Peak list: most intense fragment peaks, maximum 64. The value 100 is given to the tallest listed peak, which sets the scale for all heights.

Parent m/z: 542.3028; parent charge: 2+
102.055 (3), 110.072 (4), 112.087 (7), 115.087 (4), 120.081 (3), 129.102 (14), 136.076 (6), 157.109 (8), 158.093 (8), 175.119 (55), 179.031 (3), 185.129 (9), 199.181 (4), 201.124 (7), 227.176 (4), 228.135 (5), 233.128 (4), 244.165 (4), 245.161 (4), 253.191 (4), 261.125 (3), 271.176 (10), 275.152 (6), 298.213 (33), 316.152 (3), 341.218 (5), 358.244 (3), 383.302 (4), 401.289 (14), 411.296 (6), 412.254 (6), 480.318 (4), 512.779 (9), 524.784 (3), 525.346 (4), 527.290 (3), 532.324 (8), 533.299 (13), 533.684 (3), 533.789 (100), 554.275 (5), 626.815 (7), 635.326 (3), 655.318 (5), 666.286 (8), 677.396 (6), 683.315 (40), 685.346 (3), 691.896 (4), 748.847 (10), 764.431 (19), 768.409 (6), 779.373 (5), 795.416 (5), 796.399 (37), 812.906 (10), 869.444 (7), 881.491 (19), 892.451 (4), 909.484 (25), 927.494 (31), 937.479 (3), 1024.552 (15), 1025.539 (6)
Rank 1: RYSFEILR
Conf.: secure
Modified residues: none
Calculated mass: 1082.5873 Da
Error: +3.5 ppm
Matched intensity: 65%
Cleavages seen: 7 of 7
Protein's organism: Methanococcus maripaludis
Residues the ladder does not order: none
Peak assignments: 102.055 -> imm E; 112.087 -> imm R-NH3; 120.081 -> imm F; 136.076 -> imm Y; 157.109 -> y1-H2O; 158.093 -> y1-NH3; 175.119 -> y1; 199.181 -> IL-CO internal; 227.176 -> IL internal; 271.176 -> y2-NH3; 401.289 -> y3; 533.299 -> parent-H2O^2; 533.789 -> parent-NH3^2; 554.275 -> b4; 655.318 -> a5; 666.286 -> b5-NH3; 677.396 -> y5; 683.315 -> b5; 764.431 -> y6; 768.409 -> a6; 779.373 -> b6-NH3; 796.399 -> b6; 881.491 -> a7; 892.451 -> b7-NH3; 909.484 -> b7; 927.494 -> y7

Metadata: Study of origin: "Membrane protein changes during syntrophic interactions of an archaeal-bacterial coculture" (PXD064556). Organisms in this study: Nitratidesulfovibrio vulgaris str. Hildenborough and Methanococcus maripaludis S2. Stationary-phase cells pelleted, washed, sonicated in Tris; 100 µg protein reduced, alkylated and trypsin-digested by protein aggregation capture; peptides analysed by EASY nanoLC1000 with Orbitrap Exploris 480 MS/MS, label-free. Experimental condition: treatment: monoculture; material: whole cells; medium: CCMA medium, anaerobic, 37 °C; time: stationary phase. Digestion was done with trypsin. Acquisition: HCD on Orbitrap Exploris 480.